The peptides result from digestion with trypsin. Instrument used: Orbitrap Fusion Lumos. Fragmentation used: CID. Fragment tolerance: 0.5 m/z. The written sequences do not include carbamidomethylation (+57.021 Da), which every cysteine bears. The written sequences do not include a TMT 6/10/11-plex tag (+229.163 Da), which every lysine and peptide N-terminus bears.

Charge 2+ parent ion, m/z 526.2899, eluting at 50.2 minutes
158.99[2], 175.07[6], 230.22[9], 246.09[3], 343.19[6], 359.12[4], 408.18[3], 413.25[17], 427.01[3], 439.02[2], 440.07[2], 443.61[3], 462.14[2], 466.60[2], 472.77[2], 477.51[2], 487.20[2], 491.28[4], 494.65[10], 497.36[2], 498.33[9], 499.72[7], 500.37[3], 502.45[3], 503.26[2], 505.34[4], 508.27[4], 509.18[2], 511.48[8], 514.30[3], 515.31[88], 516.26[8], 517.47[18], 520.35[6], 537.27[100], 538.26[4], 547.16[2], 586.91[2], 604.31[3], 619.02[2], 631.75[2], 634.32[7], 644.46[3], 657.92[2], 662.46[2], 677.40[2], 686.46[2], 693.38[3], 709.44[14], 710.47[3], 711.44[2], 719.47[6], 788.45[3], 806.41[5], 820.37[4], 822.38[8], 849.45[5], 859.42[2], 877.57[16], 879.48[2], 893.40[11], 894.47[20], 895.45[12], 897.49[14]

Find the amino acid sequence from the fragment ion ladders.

Precursor m/z 526.2899 at 2+ works out to 1050.565 Da neutral mass.

Series: y; read from: C-terminus; start: water plus a proton (19.018):
y1 175.07: +156.05 = R
y2 246.09: +71.02 = A
y? 537.27: +291.18 = a gap (could be C(+57.02) + M, or Q + Y, in either order)
y? 709.44: +172.17 = a gap (could be A + T, or D + G, in either order)
From the last y ion to the whole peptide (MH+): 342.13 = L/I with the terminal +229.16

The b series goes from the N-terminus, and its starting value is a proton (1.007):
b1 343.19: +342.18 = L/I with the terminal +229.16
b3 515.31: +172.12 = a gap (could be A + T, or D + G, in either order)
b4 662.46: +147.15 = F
b5 719.47: +57.01 = G
b6 806.41: +86.94 = S
b7 877.57: +71.16 = A
What remains between the final b ion and the whole peptide (MH+, less water)? 155.99 = R

These singly charged ions give only part of the sequence: L(172.12 Da)FGSAR. I and L are not distinguished.

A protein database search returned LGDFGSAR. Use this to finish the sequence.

GD accounts for the 172.12 gap (calc. 172.048).
The whole peptide comes to 1050.566 Da, against 1050.565 measured.

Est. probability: 99%
Assignments:
537.27  y5
515.31  b3
517.47  parent-H2O²⁺
877.57  b7
709.44  y7
516.26  b3 13C
343.19  b1
719.47  b5
175.07  y1
806.41  b6
538.26  y5 13C
644.46  b4-H2O
788.45  b6-H2O
710.47  y7 13C
246.09  y2
662.46  b4
859.42  b7-H2O
497.36  b3-H2O